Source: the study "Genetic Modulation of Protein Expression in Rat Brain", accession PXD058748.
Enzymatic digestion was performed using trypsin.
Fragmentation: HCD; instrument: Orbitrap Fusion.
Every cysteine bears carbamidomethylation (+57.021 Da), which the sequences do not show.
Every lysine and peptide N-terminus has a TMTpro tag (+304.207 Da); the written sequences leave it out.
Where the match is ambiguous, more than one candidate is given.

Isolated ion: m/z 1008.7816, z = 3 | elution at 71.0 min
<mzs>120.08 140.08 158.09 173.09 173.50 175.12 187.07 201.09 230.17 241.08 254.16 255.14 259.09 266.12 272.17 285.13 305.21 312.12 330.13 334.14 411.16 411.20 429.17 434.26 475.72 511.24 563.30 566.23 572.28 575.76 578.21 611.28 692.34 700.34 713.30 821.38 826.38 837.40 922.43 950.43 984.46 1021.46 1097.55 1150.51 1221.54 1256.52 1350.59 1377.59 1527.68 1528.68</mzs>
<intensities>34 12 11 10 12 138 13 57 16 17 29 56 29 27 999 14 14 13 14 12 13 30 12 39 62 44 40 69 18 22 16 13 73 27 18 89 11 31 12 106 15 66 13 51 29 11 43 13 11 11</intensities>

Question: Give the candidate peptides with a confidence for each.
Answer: EEEEEAEAEFGEEDLFHQQGDPR (99%)

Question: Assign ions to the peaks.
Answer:
y1: 175.12
y2: 272.17
y5: 572.28
y6: 700.34
y7: 837.40
y8: 984.46
y9: 1097.55
y13: 1527.68
b1: 434.26
b2: 563.30
b3: 692.34
b4: 821.38
b5: 950.43
b6: 1021.46
b7: 1150.51
b8: 1221.54
b9: 1350.59
y1-NH3: 158.09
y2-H2O: 254.16
y2-NH3: 255.14
a5: 922.43
int EA-CO: 173.09
int GE: 187.07
int EA: 201.09
int EE-H2O: 241.08
int EE: 259.09
int HQ: 266.12
int FH: 285.13
int EEA-H2O: 312.12
int EEA: 330.13
int EFG: 334.14
int QQGD: 429.17
imm F: 120.08
tag ion: 305.21
y13 iso1: 1528.68

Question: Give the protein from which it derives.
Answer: Lamin B2 (Lmnb2, A0A8I5ZMS1), residues 554 to 576.